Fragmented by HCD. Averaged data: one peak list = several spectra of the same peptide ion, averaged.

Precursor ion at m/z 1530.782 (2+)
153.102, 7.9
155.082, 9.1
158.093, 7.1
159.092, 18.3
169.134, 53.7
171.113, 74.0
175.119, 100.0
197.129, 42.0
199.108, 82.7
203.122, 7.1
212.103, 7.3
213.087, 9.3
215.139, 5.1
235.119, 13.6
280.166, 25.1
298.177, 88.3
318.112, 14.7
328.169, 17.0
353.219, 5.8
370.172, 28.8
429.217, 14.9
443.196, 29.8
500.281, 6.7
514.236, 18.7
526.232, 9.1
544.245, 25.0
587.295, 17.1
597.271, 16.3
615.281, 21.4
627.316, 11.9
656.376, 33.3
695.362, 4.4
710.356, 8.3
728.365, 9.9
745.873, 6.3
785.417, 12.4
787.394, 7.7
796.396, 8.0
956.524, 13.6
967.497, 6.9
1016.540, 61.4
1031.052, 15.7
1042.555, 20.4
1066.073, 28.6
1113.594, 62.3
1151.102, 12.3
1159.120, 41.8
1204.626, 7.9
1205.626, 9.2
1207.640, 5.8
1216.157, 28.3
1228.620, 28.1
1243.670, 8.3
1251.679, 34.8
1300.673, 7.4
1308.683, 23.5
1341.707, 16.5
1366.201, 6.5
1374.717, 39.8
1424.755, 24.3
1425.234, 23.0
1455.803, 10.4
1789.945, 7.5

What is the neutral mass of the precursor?
3059.549 Da. Working: subtract the proton mass 1.00728 from the m/z, then multiply by 2.

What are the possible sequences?
- TPVMDALW[Oxidation]ANRPHTLIDASGLEVGLPDR (confident)

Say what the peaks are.
158.09	y1-NH3
159.09	immonium W
169.13	internal PV-CO
171.11	a2
175.12	y1
197.13	internal PV
199.11	b2
213.09	internal PD
215.14	internal TL
235.12	internal PH
280.17	b3-H2O
298.18	b3
318.11	internal MDA
328.17	internal PVM
370.17	y3-NH3
429.22	b4
443.20	internal PVMD
500.28	y4
514.24	internal PVMDA
526.23	b5-H2O
544.25	b5
587.30	a6
597.27	b6-H2O
615.28	b6
627.32	internal PVMDAL
656.38	y6
710.36	b7-H2O
728.37	b7
785.42	y7
1042.56	y10
1066.07	y20^2
1113.59	y11
1228.62	y12
1341.71	y13
1789.95	y17

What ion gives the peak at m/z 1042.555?
m/z 1042.555 represents y10, namely the last 10 residues (SGLEVGLPDR), charge 1+.

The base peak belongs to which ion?
Peak at m/z 175.119, assigned y1: the last residue (R), charge 1+.